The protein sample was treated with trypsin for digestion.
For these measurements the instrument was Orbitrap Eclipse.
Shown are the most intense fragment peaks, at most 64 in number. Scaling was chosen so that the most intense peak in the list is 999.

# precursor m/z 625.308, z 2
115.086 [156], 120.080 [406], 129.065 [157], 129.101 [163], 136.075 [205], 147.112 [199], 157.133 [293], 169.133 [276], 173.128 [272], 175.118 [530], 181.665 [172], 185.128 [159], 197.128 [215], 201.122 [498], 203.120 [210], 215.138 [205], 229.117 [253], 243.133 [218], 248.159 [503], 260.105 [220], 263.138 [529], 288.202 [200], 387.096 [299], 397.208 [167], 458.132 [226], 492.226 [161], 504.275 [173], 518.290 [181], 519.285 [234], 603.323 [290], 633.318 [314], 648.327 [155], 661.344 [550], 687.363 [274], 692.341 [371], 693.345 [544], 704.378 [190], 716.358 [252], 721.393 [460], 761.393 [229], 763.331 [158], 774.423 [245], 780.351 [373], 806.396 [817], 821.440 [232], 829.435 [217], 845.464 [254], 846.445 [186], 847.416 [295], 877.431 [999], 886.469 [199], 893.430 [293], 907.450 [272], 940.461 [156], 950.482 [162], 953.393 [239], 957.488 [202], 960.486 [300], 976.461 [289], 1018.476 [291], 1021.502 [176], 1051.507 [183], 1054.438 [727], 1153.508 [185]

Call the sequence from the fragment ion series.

Precursor record: m/z 625.308 | charge 2+ | neutral mass 1248.601 Da.

The y series is read from the C-terminus and starts from water plus a proton (19.018):
y1 175.118: +156.100 = R
y2 288.202: +113.084 = L/I
y4 518.290: +230.088 = tentatively E + T, order unknown
y5 633.318: +115.028 = D
y6 780.351: +147.033 = M(+15.99)
y7 893.430: +113.079 = L/I
y8 1021.502: +128.072 = Q
From the last y ion to the whole peptide (MH+): 228.11 = tentatively D + L/I, or E + V, or M + P, order unknown

From these steps alone: <gap 228.11>QLM[+15.9949]D<gap 230.088>LR. Any L could be I.

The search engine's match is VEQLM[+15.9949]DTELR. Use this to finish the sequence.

228.11 = VE (calculated 228.111)
230.088 = TE (calculated 230.090)
Calculated mass 1248.602 Da; observed 1248.601 Da.

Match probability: 99%
Explained peaks:
ion	m/z
y1+	175.118
a2+	201.122
b2+	229.117
y2+	288.202
y4+	518.290
y5+	633.318
y6-CH4SO+	716.358
y6-NH3+	763.331
y6+	780.351
y7-CH4SO+	829.435
y7+	893.430
y8+	1021.502